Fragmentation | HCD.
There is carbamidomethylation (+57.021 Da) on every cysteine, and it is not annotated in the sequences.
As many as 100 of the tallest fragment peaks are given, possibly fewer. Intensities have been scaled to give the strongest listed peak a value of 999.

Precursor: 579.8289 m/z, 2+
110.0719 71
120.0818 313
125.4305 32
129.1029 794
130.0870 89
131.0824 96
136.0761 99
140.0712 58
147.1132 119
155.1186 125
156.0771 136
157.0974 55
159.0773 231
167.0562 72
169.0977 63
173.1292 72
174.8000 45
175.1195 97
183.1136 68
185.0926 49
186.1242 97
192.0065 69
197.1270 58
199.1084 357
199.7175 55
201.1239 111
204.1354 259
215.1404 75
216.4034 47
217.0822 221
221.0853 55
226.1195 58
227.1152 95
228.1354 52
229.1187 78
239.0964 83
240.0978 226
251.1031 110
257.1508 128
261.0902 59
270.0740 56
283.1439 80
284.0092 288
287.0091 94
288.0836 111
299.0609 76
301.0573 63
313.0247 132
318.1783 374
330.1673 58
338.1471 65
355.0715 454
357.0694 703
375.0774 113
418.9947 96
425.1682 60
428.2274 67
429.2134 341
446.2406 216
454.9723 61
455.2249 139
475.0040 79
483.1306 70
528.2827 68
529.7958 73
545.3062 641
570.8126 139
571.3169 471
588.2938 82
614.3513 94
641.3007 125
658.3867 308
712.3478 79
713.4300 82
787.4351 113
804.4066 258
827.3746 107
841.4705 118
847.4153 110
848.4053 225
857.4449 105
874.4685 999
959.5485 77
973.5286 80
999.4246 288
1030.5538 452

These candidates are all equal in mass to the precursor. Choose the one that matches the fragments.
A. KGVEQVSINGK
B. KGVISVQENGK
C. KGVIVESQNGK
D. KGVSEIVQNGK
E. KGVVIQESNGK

KGVSEIVQNGK, option D. The matched b and y ions number 8 for A, 8 for B, 10 for C, 14 for D and 8 for E.

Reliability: 99%
Interpreted peaks: y8 874.4685; y1-H2O 129.1029; y5 545.3062; p-NH3²⁺ 571.3169; y10 1030.5538; y3 318.1783; y4-NH3 429.2134; y6 658.3867; y2 204.1354; y4 446.2406; y1 147.1132; b8 841.4705; y7 787.4351; y8-NH3 857.4449; b2 186.1242; b6 614.3513; y1-NH3 130.0870; b7 713.4300; y9 973.5286; y5-NH3 528.2827; y4-H2O 428.2274; b2-NH3 169.0977; SEI internal 330.1673